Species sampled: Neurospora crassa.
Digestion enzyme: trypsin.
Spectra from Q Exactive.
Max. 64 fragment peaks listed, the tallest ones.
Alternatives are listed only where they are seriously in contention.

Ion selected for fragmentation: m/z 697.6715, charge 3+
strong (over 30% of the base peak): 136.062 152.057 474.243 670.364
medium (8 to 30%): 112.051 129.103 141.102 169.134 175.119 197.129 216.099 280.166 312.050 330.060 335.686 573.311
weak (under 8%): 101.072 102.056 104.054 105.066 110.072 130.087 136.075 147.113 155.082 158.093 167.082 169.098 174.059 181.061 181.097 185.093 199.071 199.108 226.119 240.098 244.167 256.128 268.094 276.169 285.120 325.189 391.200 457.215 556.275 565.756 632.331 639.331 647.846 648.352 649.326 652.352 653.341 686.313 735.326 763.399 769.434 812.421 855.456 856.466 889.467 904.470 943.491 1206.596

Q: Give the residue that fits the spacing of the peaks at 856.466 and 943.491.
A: Between the peaks lies a gap of 87.025, matching serine (S), for which the residue mass is 87.032.

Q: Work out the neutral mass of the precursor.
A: First m/z − 1.00728, then × 3: 2089.993 Da.

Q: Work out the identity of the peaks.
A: y1 175.119, y5 474.243, y6 573.311, y7 670.364, y7²⁺ 335.686, y8 769.434, y9 856.466, y10 943.491, b2 216.099, b6 735.326, y1-NH3 158.093, y5-NH3 457.215, y7-NH3 653.341, y19-H3PO4²⁺ 889.467, b2-NH3 199.071, b3-H3PO4 285.120, b11-H2O²⁺ 565.756, internal-GP 155.082, internal-PV-CO 169.134, internal-PT-H2O 181.097, internal-PV 197.129, internal-PT 199.108, internal-GPT 256.128, internal-PVGA 325.189, immonium Q 101.072

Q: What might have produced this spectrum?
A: SQS[+79.9663]PVRGGPTTSSVPVGAGNR (prob. 90%); alternatively SQSPVRGGPT[+79.9663]TSSVPVGAGNR (prob. 5%)
The doubt is over which residue is modified.

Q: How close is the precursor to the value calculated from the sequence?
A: Using the theoretical m/z of 697.6708, one obtains an error of +1.0 ppm.

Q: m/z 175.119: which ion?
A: The signal at m/z 175.119 is annotated y1: the last residue (R), charge 1+.

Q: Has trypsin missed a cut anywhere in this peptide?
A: 1 skipped, after R6.

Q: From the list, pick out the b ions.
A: b2 and b6.